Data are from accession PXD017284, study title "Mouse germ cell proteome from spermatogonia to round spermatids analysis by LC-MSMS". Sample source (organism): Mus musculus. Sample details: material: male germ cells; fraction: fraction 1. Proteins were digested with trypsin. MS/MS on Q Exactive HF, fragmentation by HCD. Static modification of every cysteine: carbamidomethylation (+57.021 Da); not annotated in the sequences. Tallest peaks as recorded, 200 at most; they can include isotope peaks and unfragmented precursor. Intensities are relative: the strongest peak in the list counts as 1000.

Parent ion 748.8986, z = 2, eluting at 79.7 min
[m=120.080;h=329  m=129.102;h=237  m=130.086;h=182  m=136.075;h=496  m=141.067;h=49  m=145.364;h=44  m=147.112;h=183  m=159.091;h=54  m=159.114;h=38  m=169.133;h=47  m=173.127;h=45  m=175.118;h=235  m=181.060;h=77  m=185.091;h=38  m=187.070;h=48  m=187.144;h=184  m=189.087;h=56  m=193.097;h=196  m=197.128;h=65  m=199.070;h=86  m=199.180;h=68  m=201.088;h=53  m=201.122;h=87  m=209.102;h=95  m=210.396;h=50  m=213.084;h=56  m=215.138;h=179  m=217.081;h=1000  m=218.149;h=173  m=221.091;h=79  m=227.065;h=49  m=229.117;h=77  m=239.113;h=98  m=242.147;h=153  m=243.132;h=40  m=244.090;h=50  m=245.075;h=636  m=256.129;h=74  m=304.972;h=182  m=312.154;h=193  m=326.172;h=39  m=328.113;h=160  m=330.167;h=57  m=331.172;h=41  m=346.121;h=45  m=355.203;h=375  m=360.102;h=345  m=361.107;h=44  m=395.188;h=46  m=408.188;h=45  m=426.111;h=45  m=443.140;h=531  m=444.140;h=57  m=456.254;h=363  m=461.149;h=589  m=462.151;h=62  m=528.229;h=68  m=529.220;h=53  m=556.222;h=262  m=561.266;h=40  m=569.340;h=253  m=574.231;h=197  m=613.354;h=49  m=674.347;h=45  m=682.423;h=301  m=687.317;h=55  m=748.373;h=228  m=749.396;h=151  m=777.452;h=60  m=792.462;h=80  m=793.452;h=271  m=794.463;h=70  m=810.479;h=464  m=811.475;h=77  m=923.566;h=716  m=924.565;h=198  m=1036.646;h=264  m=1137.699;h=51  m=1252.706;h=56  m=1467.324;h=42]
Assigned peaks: 147.112: y1 +K, 218.149: y2 +A, 355.203: y3 +H, 456.254: y4 +T, 569.340: y5 +L, 682.423: y6 +L, 810.479: y7 +Q, 923.566: y8 +I, 1036.646: y9 +L, 1137.699: y10 +T, 1252.706: y11 +D, 245.075: b2 +DE, 360.102: b3 +D, 461.149: b4 +T, 574.231: b5 +L, 687.317: b6 +I, 129.102: y1-H2O, 130.086: y1-NH3, 201.122: y2-NH3, 792.462: y7-H2O, 793.452: y7-NH3, 227.065: b2-H2O, 443.140: b4-H2O, 556.222: b5-H2O, 217.081: a2, 187.144: int(TL-CO), 197.128: int(TL-H2O), 209.102: int(HA), 215.138: int(TL), 239.113: int(TH), 242.147: int(IQ), 312.154: int(DTL-H2O), 328.113: int(EDT-H2O), 330.167: int(DTL), 346.121: int(EDT), 361.107: b3 isotope, 444.140: b4-H2O isotope, 462.151: b4 isotope, 811.475: y7 isotope, 924.565: y8 isotope
Leading candidate: DEDTLIQLLTHAK
Est. probability: 99%
Formula: C65H109N17O23
Calculated mass: 1495.7882 Da
Mass error: -3.7 ppm
Organism: Mus musculus
Observed mass: 1495.783 Da
Cleavage: one end was not made by the enzyme
Stretches of unproven order: D1-E2